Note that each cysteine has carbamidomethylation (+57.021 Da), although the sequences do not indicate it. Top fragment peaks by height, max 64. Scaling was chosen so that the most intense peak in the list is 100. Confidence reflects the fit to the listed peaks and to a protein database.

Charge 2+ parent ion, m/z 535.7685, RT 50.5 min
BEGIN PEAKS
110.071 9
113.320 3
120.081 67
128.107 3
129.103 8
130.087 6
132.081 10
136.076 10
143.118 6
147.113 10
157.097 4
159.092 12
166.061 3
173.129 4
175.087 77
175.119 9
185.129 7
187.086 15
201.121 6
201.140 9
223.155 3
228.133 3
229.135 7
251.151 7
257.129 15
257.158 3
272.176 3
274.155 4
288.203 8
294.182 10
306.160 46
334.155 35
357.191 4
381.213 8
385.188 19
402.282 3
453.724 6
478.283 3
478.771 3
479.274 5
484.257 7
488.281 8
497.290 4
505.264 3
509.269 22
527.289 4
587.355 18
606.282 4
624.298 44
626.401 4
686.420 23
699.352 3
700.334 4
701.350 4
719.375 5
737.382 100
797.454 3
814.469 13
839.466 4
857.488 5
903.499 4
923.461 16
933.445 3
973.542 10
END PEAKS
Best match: FWIDGASFK (confidence 99%)
Mods: none | Formula: C53H71N11O13 | Explained intensity: 51% | Bonds covered: 7 of 8 | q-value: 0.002 | Specificity: one end was not made by the enzyme | Order not fixed by the main ion series: G5-A6
Assignments:
120.081  imm F
129.103  y1-H2O
130.087  y1-NH3
147.113  y1
159.092  imm W
294.182  y2
306.160  a2
334.155  b2
381.213  y3
453.724  y8-NH3^2+
509.269  y5
606.282  y6-H2O
624.298  y6
719.375  y7-H2O
737.382  y7
923.461  y8

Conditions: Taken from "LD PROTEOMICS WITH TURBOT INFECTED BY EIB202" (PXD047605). Species sampled: Scophthalmus maximus. Conditions of this sample: material: liver lipid droplets; time: 48 hours post-injection; treatment: PBS injection (control). Proteolysis: trypsin. Spectra were acquired by HCD fragmentation; the instrument was Q Exactive HF.